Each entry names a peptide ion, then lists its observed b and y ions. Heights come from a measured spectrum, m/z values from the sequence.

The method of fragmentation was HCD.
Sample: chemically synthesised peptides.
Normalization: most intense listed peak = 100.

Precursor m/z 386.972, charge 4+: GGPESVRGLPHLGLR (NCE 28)
477.61: 100 "y13+++"
445.26: 68 "y12+++"
458.31: 46 "y4"
345.22: 37 "y3"
667.39: 24 "y12++"
402.25: 23 "y11+++"
602.87: 22 "y11++"
115.05: 15 "b2"
346.71: 12 "y6++"
595.37: 9 "y5"
692.42: 7 "y6"
175.12: 5 "y1"
229.66: 5 "y4++"
298.19: 3 "y5++"
496.62: 3 "y14+++"
288.20: 2 "y2"
559.35: 2 "y10++"

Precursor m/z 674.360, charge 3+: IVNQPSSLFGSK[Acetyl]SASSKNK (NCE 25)
783.91: 100 "y15++"
904.96: 70 "y17++"
213.16: 13 "b2"
954.49: 9 "y18++"
847.94: 8 "y16++"
455.26: 7 "b4"
327.20: 4 "b3"
735.38: 3 "y14++"
591.81: 2 "y11++"
721.38: 2 "y7"
1035.54: 2 "y10"
691.87: 1 "y13++"
1566.81: 1 "y15"

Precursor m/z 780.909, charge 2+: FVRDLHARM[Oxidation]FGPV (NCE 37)
215.14: 100 "y2"
518.27: 81 "b4"
498.28: 44 "b8++"
403.25: 33 "b3"
768.42: 33 "b6"
272.16: 32 "y3"
247.14: 27 "b2"
631.36: 22 "b5"
384.71: 19 "b6++"
839.45: 16 "b7"
420.23: 9 "b7++"

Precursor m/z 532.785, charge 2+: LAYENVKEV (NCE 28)
880.44: 100 "y7"
185.13: 67 "b2"
951.48: 58 "y8"
717.38: 40 "y6"
588.34: 36 "y5"
375.22: 35 "y3"
440.72: 32 "y7++"
118.09: 21 "y1"
947.48: 18 "b8"
474.25: 13 "b8++"
348.19: 7 "b3"
477.23: 6 "b4"

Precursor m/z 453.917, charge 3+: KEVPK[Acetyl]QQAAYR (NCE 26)
454.27: 100 "b4"
480.26: 81 "y4"
357.21: 77 "b3"
502.27: 70 "y8++"
608.32: 61 "y5"
409.22: 46 "y3"
624.37: 30 "b5"
453.74: 24 "y7++"
736.37: 23 "y6"
752.43: 16 "b6"
312.69: 15 "b5++"
338.18: 14 "y2"
175.12: 10 "y1"
440.75: 10 "b7++"
258.14: 7 "b2"
376.72: 6 "b6++"
476.27: 5 "b8++"
880.49: 5 "b7"
368.69: 2 "y6++"
551.80: 2 "y9++"
616.33: 2 "y10++"
906.48: 2 "y7"
240.63: 1 "y4++"

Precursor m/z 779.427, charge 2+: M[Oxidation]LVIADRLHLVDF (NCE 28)
533.30: 100 "b9++"
589.84: 98 "b10++"
639.37: 87 "b11++"
696.89: 85 "b12++"
360.20: 72 "b3"
1198.66: 59 "y10"
261.13: 46 "b2"
1085.57: 33 "y9"
1065.59: 25 "b9"
166.09: 24 "y1"
1297.73: 24 "y11"
630.32: 18 "y5"
543.29: 17 "y9++"
1014.54: 16 "y8"
281.11: 12 "y2"
928.53: 12 "b8"
473.28: 11 "b4"
705.91: 11 "y12++"

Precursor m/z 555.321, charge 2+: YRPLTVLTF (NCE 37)
730.42: 100 "b6"
166.09: 73 "y1"
843.51: 61 "b7"
267.13: 54 "y2"
631.36: 44 "b5"
320.17: 21 "b2"
944.56: 11 "b8"
530.31: 5 "b4"
316.18: 3 "b5++"
472.78: 3 "b8++"
365.72: 2 "b6++"
422.26: 2 "b7++"

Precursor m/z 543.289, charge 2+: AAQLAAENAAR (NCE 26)
702.35: 100 "y7"
631.32: 74 "y6"
271.14: 64 "b3"
815.44: 53 "y8"
560.28: 26 "y5"
384.22: 22 "b4"
455.26: 16 "b5"
143.08: 14 "b2"
431.24: 14 "y4"
472.25: 13 "y9++"
526.30: 5 "b6"
943.50: 5 "y9"
175.12: 4 "y1"
246.16: 4 "y2"
317.19: 4 "y3"
507.77: 3 "y10++"
351.68: 2 "y7++"
408.22: 1 "y8++"
655.34: 1 "b7"

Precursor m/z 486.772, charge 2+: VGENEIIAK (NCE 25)
873.47: 100 "y8"
157.10: 39 "b2"
218.15: 33 "y2"
816.45: 30 "y7"
687.40: 28 "y6"
331.23: 21 "y3"
147.11: 15 "y1"
444.32: 12 "y4"
286.14: 11 "b3"
573.36: 9 "y5"
408.73: 6 "y7++"
437.24: 6 "y8++"
529.23: 4 "b5"
642.31: 4 "b6"
400.18: 3 "b4"
755.39: 3 "b7"
826.43: 2 "b8"

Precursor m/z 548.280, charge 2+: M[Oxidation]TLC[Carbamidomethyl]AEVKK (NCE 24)
734.39: 100 "y6"
847.47: 94 "y7"
249.09: 77 "b2"
147.11: 38 "y1"
362.17: 34 "b3"
574.36: 33 "y5"
275.21: 31 "y2"
374.28: 27 "y3"
821.35: 23 "b7"
948.52: 22 "y8"
722.28: 18 "b6"
424.24: 12 "y7++"
522.21: 11 "b4"
503.32: 8 "y4"
593.24: 6 "b5"
474.76: 4 "y8++"

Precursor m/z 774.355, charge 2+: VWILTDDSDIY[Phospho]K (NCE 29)
286.15: 100 "b2"
1149.47: 52 "y9"
1036.39: 51 "y8"
1262.56: 40 "y10"
399.24: 27 "b3"
935.34: 16 "y7"
390.14: 15 "y2"
705.29: 12 "y5"
147.11: 5 "y1"
503.23: 5 "y3"
820.31: 4 "y6"
512.32: 3 "b4"

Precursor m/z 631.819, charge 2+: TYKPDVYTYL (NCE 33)
704.36: 100 "b6"
295.17: 98 "y2"
265.12: 49 "b2"
867.42: 49 "b7"
968.47: 48 "b8"
132.10: 33 "y1"
605.29: 15 "b5"
393.21: 11 "b3"
998.52: 11 "y8"
484.74: 8 "b8++"
658.34: 8 "y5"
1131.54: 6 "b9"
396.21: 4 "y3"
352.68: 3 "b6++"
434.22: 3 "b7++"
870.42: 3 "y7"
490.27: 2 "b4"
566.27: 2 "b9++"

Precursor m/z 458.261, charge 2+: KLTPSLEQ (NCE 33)
147.08: 100 "y1"
640.40: 30 "b6"
343.23: 29 "b3"
769.45: 19 "b7"
527.32: 18 "b5"
242.19: 17 "b2"
573.29: 14 "y5"
276.12: 6 "y2"
440.29: 5 "b4"

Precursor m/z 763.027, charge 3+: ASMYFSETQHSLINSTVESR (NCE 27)
917.95: 100 "y16++"
999.48: 76 "y17++"
844.42: 68 "y15++"
792.38: 32 "y7"
1065.00: 21 "y18++"
905.47: 20 "y8"
678.34: 15 "y6"
290.12: 14 "b3"
621.83: 13 "y11++"
736.38: 13 "y13++"
1105.58: 12 "y10"
453.18: 10 "b4"
591.31: 10 "y5"
800.90: 10 "y14++"
1242.64: 9 "y11"
262.15: 8 "y2"
159.08: 7 "b2"
175.12: 7 "y1"
490.26: 7 "y4"
1018.55: 6 "y9"
1108.52: 6 "y19++"
391.19: 5 "y3"
1382.60: 4 "b12"